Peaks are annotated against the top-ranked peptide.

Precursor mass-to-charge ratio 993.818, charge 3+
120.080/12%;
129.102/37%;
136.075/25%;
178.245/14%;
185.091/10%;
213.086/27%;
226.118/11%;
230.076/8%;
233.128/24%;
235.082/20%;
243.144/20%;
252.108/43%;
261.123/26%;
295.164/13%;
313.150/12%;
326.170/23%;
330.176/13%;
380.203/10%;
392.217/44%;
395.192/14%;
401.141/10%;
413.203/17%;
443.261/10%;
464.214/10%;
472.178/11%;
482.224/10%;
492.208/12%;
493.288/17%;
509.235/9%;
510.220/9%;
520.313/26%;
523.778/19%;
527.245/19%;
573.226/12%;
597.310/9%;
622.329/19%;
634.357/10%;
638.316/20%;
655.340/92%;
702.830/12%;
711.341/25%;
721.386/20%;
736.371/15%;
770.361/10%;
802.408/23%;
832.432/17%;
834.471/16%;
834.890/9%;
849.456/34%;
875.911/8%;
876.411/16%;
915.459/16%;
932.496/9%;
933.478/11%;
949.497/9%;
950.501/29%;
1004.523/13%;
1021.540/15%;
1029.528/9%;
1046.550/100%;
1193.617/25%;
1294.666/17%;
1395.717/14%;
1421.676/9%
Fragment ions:
- 120.080: imm. F
- 136.075: imm. Y
- 185.091: internal PD-CO
- 213.086: internal PD
- 230.076: internal ND
- 233.128: internal PY-CO
- 235.082: b2-NH3
- 243.144: internal NK
- 252.108: b2
- 261.123: internal PY
- 295.164: y2
- 326.170: internal PDL
- 330.176: internal SNK
- 380.203: b3
- 392.217: y3
- 401.141: internal GNND
- 413.203: internal PDLS
- 443.261: internal LSNK
- 493.288: b4
- 520.313: y4
- 523.778: y9^2+
- 527.245: internal PDLSN
- 597.310: y10^2+
- 622.329: b5
- 634.357: y5
- 655.340: internal PDLSNK
- 702.830: b13-NH3^2+
- 711.341: b13^2+
- 721.386: y6
- 736.371: b6
- 832.432: b7-NH3
- 834.471: y7
- 834.890: b15-NH3^2+
- 849.456: b7
- 932.496: b8-H2O
- 933.478: b8-NH3
- 949.497: y8
- 950.501: b8
- 1004.523: b9-NH3
- 1021.540: b9
- 1029.528: y9-NH3
- 1046.550: y9
- 1193.617: y10
- 1294.666: y11
- 1395.717: y12
- 1421.676: b13
Peptide matches:
- NHKLENITAGNNDYTTFPDLSNKPYL (confidence 99%)
Elemental formula: C132H199N35O44
Monoisotopic mass: 2978.4410 Da
Explained intensity: 79%
Cleavages seen: 20 of 25
Specificity: one end was not made by the enzyme

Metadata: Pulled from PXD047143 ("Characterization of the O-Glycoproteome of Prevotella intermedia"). The biological source of the sample is Prevotella intermedia ATCC 25611 = DSM 20706. The proteins were cleaved with trypsin. Which instrument? Orbitrap Fusion Lumos.